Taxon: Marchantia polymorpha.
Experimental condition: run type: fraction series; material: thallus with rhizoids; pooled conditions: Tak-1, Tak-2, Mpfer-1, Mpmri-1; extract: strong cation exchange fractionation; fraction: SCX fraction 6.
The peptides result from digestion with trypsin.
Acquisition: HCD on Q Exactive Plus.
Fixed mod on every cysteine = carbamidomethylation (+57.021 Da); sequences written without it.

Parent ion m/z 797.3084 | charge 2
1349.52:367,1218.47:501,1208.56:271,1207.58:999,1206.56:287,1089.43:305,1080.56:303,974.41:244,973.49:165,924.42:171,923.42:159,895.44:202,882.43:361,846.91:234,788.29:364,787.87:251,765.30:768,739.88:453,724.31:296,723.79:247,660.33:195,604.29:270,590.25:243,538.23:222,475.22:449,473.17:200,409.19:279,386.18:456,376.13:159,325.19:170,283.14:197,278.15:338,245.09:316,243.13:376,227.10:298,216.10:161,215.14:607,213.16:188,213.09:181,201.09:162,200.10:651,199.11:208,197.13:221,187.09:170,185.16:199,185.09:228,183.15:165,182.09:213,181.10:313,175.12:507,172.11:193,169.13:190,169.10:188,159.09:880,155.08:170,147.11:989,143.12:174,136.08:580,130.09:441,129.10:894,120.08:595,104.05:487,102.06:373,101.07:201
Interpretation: M[+15.9949]PMEDSYWEMMK
Reliability: 99%
Mods: oxidation on M1
Elemental formula: C68H100N14O22S4
Theoretical neutral mass: 1592.6019 Da
Error: +0.2 ppm
Intensity explained: 42%
Cleavages seen: 10 of 11
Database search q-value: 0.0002
Observed mass: 1592.602 Da
Residues the ladder does not order: S6-Y7
Assignments: y1 (147.11), y2 (278.15), y3 (409.19), y4 (538.23), y5 (724.31), y7 (974.41), y8 (1089.43), y9 (1218.47), y10 (1349.52), y11^2 (723.79), b2 (245.09), b3 (376.13), y1-H2O (129.10), y1-NH3 (130.09), b2-CH4SO (181.10), p-CH4SO^2 (765.30), PMED internal (473.17), imm. E (102.06), imm. M (104.05), imm. Y (136.08), imm. W (159.09)